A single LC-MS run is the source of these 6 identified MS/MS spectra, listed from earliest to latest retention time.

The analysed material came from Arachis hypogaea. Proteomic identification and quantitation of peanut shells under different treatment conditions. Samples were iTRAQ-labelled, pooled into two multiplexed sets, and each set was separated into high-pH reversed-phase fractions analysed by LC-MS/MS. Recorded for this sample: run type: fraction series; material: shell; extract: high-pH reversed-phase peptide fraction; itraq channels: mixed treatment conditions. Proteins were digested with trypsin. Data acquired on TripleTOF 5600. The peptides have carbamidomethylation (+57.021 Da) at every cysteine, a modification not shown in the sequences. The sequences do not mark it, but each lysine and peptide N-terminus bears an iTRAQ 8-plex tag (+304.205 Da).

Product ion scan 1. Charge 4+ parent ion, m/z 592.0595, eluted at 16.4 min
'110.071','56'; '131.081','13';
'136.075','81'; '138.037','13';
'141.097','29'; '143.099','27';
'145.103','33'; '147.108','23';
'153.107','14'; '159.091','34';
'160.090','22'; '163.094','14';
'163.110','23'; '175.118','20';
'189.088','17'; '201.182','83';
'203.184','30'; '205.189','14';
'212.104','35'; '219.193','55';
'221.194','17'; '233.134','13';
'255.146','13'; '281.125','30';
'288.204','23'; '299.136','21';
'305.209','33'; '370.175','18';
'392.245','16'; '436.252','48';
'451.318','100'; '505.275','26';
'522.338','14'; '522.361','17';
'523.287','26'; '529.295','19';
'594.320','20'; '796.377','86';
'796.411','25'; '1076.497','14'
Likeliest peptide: MSASDPNSAIYVTDSAK
Probability correct: 90%
Alternative assignments: none
Elemental formula: C87[13C]14H165N25[15N]2O35S
Annotated peaks: 451.318 (y_1); 796.377 (b_5); 136.075 (immonium Y); 436.252 (b_1); 305.209 (intact tag); 281.125 (internal-PNS-H2O); 523.287 (b_2); 505.275 (b_2-H2O); 299.136 (internal-PNS); 594.320 (b_3); 522.361 (y_2); 1076.497 (b_8-H2O)

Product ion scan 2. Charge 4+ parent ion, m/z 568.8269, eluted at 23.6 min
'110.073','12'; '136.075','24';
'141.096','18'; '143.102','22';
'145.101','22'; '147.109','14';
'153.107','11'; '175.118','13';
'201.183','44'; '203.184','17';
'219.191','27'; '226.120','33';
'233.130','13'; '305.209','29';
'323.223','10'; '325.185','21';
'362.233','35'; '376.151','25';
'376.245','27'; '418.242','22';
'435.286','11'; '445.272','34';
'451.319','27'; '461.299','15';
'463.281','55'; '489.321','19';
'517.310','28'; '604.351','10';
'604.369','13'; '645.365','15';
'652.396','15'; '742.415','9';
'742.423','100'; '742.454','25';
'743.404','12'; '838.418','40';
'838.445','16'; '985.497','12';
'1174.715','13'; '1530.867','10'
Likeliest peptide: GTPYDFLKPQVVGSR
Probability correct: 99%
Alternative assignments: none
Elemental formula: C90[13C]14H166N26[15N]2O28
Annotated peaks: 742.423 (y_7); 463.281 (b_2); 838.418 (b_5); 362.233 (b_1); 445.272 (b_2-H2O); 226.120 (internal-PQ); 305.209 (intact tag); 517.310 (y_5); 376.151 (internal-PYD); 136.075 (immonium Y); 418.242 (y_4); 325.185 (internal-PQV); 645.365 (y_6); 1174.715 (y_8); 175.118 (y_1); 985.497 (b_6); 435.286 (a_2); 1530.867 (b_8)

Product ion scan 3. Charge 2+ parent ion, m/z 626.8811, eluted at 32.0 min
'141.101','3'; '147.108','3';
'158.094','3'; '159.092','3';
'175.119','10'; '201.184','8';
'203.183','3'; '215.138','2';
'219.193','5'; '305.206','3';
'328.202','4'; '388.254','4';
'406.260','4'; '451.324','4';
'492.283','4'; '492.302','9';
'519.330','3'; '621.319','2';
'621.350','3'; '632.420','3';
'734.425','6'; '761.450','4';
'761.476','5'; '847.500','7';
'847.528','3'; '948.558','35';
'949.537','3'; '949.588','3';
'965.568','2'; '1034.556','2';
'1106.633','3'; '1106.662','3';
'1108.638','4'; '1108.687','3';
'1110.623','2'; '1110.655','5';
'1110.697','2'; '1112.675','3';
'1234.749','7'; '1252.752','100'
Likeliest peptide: TLLEFGLR
Probability correct: 99%
Alternative assignments: none
Elemental formula: C51[13C]7H97N14[15N]O15
Annotated peaks: 175.119 (y_1); 492.302 (y_4); 847.500 (y_7); 734.425 (y_6); 761.476 (b_4); 328.202 (y_3-NH3); 406.260 (b_1); 632.420 (b_3); 158.094 (y_1-NH3); 965.568 (b_6)

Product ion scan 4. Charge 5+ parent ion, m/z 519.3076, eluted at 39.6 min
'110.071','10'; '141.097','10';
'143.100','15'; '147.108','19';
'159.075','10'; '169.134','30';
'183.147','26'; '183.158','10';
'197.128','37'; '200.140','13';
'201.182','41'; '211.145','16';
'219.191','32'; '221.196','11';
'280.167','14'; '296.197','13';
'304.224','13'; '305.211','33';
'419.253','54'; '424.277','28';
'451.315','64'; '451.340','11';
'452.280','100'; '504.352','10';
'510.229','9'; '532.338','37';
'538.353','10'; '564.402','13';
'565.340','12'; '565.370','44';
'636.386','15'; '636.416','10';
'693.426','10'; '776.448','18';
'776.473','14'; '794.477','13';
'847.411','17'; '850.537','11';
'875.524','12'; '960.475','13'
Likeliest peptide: FIAGTVADSAPVVPISAQLK
Probability correct: 90%
Alternative assignments: none
Elemental formula: C105[13C]14H198N28[15N]2O33
Species: Arachis hypogaea
Annotated peaks: 452.280 (b_1); 451.315 (y_1); 565.370 (b_2); 776.473 (b_5-H2O); 564.402 (y_2); 794.477 (b_5); 296.197 (internal-PVV); 875.524 (b_6-H2O); 850.537 (y_5); 693.426 (b_4)

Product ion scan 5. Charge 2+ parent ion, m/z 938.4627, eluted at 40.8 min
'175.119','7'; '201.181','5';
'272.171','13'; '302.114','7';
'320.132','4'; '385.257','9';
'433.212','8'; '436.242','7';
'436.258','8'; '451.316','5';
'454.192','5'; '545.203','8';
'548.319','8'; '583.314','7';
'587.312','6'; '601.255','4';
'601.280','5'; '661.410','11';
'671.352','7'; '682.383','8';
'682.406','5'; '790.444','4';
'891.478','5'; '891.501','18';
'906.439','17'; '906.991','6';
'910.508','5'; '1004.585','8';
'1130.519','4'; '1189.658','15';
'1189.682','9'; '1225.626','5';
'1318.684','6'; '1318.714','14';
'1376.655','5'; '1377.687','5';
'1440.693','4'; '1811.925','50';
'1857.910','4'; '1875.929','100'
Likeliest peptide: MFVLDEADEM[+15.9949]LSR
Probability correct: 90%
Alternative assignments: none
Elemental formula: C73[13C]7H130N19[15N]O27S2
Annotated peaks: 1875.929 (p); 436.258 (b_1); 682.383 (b_3); 175.119 (y_1); 583.314 (b_2); 1225.626 (b_8); 910.508 (b_5); 1440.693 (y_12)

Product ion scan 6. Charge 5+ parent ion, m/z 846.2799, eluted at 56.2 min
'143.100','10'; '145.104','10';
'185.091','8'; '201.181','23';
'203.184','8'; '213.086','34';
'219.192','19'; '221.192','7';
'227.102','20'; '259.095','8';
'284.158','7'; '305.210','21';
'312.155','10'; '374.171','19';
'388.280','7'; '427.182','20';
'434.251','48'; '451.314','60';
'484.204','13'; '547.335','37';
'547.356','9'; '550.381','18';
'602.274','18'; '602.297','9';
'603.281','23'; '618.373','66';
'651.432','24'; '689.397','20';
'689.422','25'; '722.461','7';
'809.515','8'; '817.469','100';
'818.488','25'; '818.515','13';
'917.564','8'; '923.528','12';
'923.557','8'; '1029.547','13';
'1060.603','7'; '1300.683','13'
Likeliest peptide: ELAAQPDVDGFLVGGASLKPEFIDIINSATVK
Probability correct: 90%
Alternative assignments: none
Elemental formula: C171[13C]21H312N45[15N]3O57
Species: Arachis hypogaea
Annotated peaks: 817.469 (b_5); 618.373 (b_3); 451.314 (y_1); 434.251 (b_1); 547.335 (b_2); 213.086 (internal-PD); 689.422 (b_4); 651.432 (y_3); 305.210 (intact tag); 427.182 (internal-PDVD); 227.102 (internal-PE); 374.171 (internal-PEF); 550.381 (y_2); 1300.683 (b_10); 1029.547 (b_7); 484.204 (internal-PDVDG); 312.155 (internal-PDV); 185.091 (internal-PD-CO); 923.557 (y_6); 809.515 (y_5); 722.461 (y_4)